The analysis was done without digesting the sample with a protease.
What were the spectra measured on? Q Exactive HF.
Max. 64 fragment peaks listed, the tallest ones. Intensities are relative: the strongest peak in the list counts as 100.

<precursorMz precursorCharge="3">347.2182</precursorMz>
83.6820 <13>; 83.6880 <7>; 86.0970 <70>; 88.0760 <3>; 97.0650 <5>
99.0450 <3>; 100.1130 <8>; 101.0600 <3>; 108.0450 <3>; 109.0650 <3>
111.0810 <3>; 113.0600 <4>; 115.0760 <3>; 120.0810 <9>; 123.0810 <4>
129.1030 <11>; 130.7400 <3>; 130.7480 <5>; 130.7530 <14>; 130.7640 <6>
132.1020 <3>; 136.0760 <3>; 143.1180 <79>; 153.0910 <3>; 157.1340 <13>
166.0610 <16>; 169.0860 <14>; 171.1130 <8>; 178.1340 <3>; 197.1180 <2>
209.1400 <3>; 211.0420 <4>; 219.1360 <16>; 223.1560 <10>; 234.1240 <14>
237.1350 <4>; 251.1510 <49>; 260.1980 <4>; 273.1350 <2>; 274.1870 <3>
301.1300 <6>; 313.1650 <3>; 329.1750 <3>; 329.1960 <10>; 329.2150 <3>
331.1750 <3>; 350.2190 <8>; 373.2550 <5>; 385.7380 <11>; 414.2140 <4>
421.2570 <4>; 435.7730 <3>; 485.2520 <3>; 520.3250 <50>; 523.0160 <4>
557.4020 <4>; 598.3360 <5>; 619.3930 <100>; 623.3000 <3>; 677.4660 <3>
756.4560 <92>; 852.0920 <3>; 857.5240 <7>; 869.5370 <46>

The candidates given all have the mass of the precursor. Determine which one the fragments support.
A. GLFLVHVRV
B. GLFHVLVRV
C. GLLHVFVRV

C, GLLHVFVRV. Matched b and y ions by option: 4 for A, 4 for B and 8 for C.

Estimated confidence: 0.99
Interpreted peaks:
619.3930	y5
756.4560	y6
143.1180	a2
86.0970	imm(L/I)
520.3250	b5
251.1510	internal-LH
869.5370	y7
223.1560	internal-LH-CO
120.0810	imm(F)
350.2190	internal-LHV
171.1130	b2
373.2550	y3
421.2570	b4
237.1350	internal-HV
209.1400	internal-HV-CO
274.1870	y2